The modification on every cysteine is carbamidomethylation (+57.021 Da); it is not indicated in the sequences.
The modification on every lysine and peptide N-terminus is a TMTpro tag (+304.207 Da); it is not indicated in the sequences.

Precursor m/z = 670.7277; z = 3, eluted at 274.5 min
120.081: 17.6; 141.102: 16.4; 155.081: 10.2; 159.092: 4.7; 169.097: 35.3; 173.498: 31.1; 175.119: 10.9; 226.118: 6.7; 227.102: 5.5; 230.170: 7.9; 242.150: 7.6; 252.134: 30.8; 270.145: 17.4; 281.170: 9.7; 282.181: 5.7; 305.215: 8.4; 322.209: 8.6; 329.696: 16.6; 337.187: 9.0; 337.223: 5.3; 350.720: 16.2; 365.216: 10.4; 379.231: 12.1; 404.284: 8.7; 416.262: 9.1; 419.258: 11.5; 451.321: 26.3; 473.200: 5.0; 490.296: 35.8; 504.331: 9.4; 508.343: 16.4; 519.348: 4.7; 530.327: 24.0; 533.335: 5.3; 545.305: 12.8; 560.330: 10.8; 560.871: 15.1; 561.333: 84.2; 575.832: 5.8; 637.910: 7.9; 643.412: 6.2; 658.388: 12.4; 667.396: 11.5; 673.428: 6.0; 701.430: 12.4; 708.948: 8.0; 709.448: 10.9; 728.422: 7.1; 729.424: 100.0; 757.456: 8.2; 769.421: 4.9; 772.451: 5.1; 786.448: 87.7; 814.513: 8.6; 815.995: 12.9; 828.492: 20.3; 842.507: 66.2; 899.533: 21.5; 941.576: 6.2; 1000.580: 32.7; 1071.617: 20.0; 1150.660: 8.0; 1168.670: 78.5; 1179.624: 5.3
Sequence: NAAPALPATLGALEQLR (firm, 99%)
PTMs: only the fixed ones
Calculated monoisotopic mass: 2009.1594 Da
Mass error: +0.9 ppm
Explained intensity: 67%
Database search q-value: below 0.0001
Measured neutral mass: 2009.161 Da
Order not shown by the fragments: Q15-L16
Peak assignments: AP-CO internal 141.10, AP internal 169.10, y1+ 175.12, QL internal 242.15, PAT-H2O internal 252.13, PAT internal 270.15, PAL internal 282.18, whole tag 305.22, y5++ 329.70, y6++ 365.22, y3+ 416.26, b1+ 419.26, b2+ 490.30, a3+ 533.34, y4+ 545.31, b3+ 561.33, y11-H2O++ 575.83, b4+ 658.39, a5+ 701.43, b5+ 729.42, y7-NH3+ 769.42, y7+ 786.45, a6+ 814.51, b6+ 842.51, y8+ 899.53, y9+ 1000.58, y10+ 1071.62, y11-H2O+ 1150.66, y11+ 1168.67

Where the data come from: Sample organism: Mus musculus. The digestion used trypsin. Which instrument and fragmentation? Orbitrap Fusion and HCD.